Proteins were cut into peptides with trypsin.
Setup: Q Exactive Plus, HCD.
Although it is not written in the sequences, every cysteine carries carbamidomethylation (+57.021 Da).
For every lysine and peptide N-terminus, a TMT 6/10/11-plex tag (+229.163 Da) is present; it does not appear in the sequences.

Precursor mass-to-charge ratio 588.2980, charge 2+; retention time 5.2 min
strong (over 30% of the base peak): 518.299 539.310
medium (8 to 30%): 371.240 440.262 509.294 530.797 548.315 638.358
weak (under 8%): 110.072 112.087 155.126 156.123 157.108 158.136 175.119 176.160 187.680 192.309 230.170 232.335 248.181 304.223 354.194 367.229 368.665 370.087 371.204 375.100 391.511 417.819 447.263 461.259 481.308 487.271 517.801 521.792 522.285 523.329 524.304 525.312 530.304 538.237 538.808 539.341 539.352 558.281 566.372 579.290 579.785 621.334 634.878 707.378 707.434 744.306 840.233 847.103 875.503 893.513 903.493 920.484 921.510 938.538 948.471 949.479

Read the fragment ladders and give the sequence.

Neutral mass 1174.581 Da (precursor m/z 588.2980, 2+).

y series | from C-terminus | start H2O + H+ (19.018):
y1 175.119: +156.101 = R
y3 371.240: +196.121 = a gap that could be P + V
y4 538.237: +166.997 = S(+79.97)
Delta mass, final y ion to intact peptide (MH+): 637.35 = an unresolved gap

Reading from the N-terminal end, the b series starts at a proton (1.007):
b1 367.229: +366.222 = H with the terminal +229.16
b2 523.329: +156.100 = R
b3 638.358: +115.029 = D

Reading, N- to C-terminus: HRDS(ph)[196.121 Da]R (unresolved stretches are given as masses).

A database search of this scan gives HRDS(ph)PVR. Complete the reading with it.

- PV: calculated 196.121, observed 196.121
The whole peptide comes to 1174.581 Da, against 1174.581 measured.

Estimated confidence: 95%
Peak identities:
- Imm-H, 110.072
- Imm-R-17, 112.087
- y1-18, 157.108
- y1, 175.119
- cleaved tag, 230.170
- b4-98^2, 354.194
- b1, 367.229
- y3, 371.240
- y4-98, 440.262
- b2, 523.329
- y4, 538.237
- precursor-98^2, 539.310
- precursor-18^2, 579.290
- precursor-17^2, 579.785
- b3-17, 621.334
- b3, 638.358
- b4-98, 707.378
- b6-98, 903.493